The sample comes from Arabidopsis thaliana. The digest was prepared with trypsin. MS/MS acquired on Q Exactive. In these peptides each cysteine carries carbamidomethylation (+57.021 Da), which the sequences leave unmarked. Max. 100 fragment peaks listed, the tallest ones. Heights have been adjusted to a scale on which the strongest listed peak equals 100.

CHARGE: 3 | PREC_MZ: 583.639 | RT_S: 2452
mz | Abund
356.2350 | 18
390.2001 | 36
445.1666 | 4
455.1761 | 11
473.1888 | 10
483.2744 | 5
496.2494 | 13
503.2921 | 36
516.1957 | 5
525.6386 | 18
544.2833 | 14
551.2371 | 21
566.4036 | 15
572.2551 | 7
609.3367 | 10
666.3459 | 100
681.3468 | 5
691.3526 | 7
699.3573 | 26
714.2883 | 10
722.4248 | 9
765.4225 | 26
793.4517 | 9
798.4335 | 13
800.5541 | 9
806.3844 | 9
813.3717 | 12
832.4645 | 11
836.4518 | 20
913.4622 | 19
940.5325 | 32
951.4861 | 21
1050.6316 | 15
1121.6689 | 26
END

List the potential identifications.
LLELDDVDAVYIDQK - 0.99

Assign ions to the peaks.
666.3459 = y5, 390.2001 = y3, 503.2921 = y4, 699.3573 = b6, 765.4225 = y6, 951.4861 = y8, 836.4518 = y7, 913.4622 = b8, 798.4335 = b7, 473.1888 = int ELDD, 681.3468 = b6-H2O